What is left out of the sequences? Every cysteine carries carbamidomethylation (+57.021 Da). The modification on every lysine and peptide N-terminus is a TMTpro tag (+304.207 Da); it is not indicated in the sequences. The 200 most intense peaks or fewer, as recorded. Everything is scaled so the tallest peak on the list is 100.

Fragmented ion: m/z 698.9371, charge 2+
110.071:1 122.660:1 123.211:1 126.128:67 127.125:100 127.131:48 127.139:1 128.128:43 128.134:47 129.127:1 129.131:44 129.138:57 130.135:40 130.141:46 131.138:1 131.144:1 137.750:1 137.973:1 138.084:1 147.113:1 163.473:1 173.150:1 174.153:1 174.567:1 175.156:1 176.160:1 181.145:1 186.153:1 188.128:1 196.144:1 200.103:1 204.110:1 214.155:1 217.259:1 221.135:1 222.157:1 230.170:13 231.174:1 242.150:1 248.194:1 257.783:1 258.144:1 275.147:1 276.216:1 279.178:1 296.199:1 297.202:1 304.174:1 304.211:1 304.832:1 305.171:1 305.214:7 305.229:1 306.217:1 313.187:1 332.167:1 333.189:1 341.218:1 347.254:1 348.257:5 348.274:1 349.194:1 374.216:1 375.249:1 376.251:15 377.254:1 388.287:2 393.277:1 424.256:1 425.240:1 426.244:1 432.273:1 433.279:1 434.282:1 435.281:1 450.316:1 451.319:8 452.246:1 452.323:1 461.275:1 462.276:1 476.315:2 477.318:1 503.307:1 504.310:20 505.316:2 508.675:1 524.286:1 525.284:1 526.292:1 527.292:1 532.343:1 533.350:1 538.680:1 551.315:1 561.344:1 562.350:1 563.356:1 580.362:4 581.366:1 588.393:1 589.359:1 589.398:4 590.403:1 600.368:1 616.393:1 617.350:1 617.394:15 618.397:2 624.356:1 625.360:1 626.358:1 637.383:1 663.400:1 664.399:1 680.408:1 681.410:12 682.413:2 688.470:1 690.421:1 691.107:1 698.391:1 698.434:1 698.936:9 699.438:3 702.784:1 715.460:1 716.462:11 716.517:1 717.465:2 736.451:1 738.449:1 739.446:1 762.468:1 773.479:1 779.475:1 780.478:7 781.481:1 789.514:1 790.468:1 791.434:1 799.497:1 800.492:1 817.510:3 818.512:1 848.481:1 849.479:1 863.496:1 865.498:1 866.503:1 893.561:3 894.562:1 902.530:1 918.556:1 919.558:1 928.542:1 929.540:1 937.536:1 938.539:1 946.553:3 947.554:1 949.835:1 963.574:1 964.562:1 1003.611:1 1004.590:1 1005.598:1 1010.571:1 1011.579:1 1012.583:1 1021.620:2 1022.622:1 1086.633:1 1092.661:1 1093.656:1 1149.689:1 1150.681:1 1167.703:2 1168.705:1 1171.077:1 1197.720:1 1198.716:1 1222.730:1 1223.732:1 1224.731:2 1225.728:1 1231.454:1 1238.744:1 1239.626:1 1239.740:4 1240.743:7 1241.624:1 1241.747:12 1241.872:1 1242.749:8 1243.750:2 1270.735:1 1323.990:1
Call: AQIVTEK
Certainty: very strong, 99%
Next best: none
Molecular formula: C50[13C]14H111N11[15N]4O18
Calculated monoisotopic mass: 1395.8583 Da
Mass error: +1.0 ppm
Share of listed intensity explained: 86%
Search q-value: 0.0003
Source protein: Reticulon-4 (RTN4, Q9NQC3)
Location: 502-508
Measured neutral mass: 1395.860 Da
Order not fixed by the main ion series: none
Fragment ions: 451.319 (y1 +K); 580.362 (y2 +E); 681.410 (y3 +T); 780.478 (y4 +V); 893.561 (y5 +I); 1021.620 (y6 +Q); 376.251 (b1 +A); 504.310 (b2 +Q); 617.394 (b3 +I); 716.462 (b4 +V); 817.510 (b5 +T); 946.553 (b6 +E); 562.350 (y2-H2O); 663.400 (y3-H2O); 762.468 (y4-H2O); 1003.611 (y6-H2O); 1004.590 (y6-NH3); 600.368 (b3-NH3); 799.497 (b5-H2O); 928.542 (b6-H2O); 348.257 (a1); 476.315 (a2); 589.398 (a3); 688.470 (a4); 789.514 (a5); 918.556 (a6); 690.421 (precursor-NH3(2+)); 698.936 (precursor(2+)); 214.155 (int(QI-CO)); 242.150 (int(QI)); 341.218 (int(QIV)); 305.214 (cleaved tag); 126.128 (reporter ion); 127.125 (reporter ion); 127.131 (reporter ion); 127.139 (reporter ion); 128.128 (reporter ion); 128.134 (reporter ion); 129.127 (reporter ion); 129.131 (reporter ion); 129.138 (reporter ion); 130.135 (reporter ion); 130.141 (reporter ion); 131.138 (reporter ion); 131.144 (reporter ion); 306.217 (cleaved tag iso1); 377.254 (b1 iso1); 452.323 (y1 iso1); 477.318 (a2 iso1); 505.316 (b2 iso1); 563.356 (y2-H2O iso1); 581.366 (y2 iso1); 590.403 (a3 iso1); 618.397 (b3 iso1); 682.413 (y3 iso1); 699.438 (precursor(2+) iso1); 717.465 (b4 iso1); 781.481 (y4 iso1); 818.512 (b5 iso1); 894.562 (y5 iso1); 919.558 (a6 iso1); 929.540 (b6-H2O iso1); 947.554 (b6 iso1); 1005.598 (y6-NH3 iso1); 1022.622 (y6 iso1)

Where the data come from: Taxonomy: Homo sapiens. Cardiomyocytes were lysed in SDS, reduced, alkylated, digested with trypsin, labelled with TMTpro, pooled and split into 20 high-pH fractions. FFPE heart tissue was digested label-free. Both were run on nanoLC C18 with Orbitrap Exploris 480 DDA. The protease used was trypsin. Setup: Orbitrap Exploris 480, HCD.